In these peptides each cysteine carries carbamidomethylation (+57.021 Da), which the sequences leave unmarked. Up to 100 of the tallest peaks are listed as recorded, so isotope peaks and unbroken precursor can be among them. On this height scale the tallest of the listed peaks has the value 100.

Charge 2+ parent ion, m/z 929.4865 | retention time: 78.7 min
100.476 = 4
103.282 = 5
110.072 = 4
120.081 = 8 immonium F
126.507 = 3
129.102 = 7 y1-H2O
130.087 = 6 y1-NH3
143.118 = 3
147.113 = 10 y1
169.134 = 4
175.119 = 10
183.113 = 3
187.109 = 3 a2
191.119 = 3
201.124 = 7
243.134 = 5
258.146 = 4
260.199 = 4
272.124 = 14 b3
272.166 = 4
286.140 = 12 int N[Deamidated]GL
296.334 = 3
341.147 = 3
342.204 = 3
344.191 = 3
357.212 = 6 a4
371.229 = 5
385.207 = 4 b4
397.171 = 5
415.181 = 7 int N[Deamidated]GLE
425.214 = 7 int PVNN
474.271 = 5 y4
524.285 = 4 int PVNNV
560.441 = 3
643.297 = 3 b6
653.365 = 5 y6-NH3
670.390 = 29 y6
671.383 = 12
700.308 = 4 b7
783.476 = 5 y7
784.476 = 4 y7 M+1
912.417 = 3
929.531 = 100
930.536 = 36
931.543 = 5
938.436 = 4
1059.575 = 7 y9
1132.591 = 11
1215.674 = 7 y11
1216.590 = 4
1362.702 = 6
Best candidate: VN[Deamidated]GLEEGVEFLPVNNVK
How sure: 0.98
Modifications: deamidation on N2
Theoretical neutral mass: 1856.9520 Da
Error: +3.5 ppm
Matched intensity: 37%
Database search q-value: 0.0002
Species: Homo sapiens
Neutral mass: 1856.958 Da

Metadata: Taxon: Homo sapiens. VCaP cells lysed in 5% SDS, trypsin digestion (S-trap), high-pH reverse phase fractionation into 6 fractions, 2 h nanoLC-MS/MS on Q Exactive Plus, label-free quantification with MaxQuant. Experimental condition: strain: VCaP; material: prostate cancer cell line. Proteins were digested with trypsin. The measurements used Q Exactive Plus as the mass spectrometer and HCD for fragmentation.